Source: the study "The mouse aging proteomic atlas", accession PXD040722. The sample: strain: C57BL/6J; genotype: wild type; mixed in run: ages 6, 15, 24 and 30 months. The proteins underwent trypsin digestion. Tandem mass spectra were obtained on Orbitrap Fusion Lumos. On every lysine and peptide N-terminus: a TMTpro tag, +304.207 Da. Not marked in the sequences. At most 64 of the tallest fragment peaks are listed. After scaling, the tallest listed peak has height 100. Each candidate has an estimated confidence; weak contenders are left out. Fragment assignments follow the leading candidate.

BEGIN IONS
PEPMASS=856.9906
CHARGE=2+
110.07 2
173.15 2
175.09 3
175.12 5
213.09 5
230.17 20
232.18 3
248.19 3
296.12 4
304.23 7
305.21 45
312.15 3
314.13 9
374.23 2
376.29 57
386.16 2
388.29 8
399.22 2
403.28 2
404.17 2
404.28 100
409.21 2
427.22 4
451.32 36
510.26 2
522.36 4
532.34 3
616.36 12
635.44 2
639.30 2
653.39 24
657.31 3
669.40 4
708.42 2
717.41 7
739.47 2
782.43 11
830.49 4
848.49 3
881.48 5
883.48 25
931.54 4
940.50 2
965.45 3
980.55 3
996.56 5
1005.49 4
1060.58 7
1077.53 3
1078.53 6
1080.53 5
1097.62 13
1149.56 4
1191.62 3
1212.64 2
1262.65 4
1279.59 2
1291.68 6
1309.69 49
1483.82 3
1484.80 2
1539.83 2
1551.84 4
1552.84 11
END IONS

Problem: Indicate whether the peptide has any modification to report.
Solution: Yes, specifically oxidation on W8.

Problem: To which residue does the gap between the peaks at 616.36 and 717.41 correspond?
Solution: The spacing of 101.05 matches threonine (T), whose residue mass is 101.05.

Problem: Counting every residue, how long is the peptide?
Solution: Residues: 9.

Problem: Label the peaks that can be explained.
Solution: y1 451.32, y2 653.39, y3 782.43, y4 883.48, y5 996.56, y6 1097.62, y7 1212.64, y8 1309.69, b1 404.28, b3 616.36, b4 717.41, b5 830.49, b6 931.54, b7 1060.58, b8 1262.65, y8-H2O 1291.68, a1 376.29, internal-PD 213.09, internal-PDT-H2O 296.12, internal-PDT 314.13, internal-PDTI 427.22, internal-PDTITE 657.31, intact tag 305.21

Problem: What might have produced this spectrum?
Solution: VPDTITEW(+15.99)K [0.90]

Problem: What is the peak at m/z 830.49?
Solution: m/z 830.49, ion b5, the first 5 residues (VPDTI), charge 1+.

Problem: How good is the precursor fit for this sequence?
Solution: Using the theoretical m/z of 856.9894, one obtains an error of +1.4 ppm.

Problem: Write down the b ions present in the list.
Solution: b1, b3, b4, b5, b6, b7 and b8.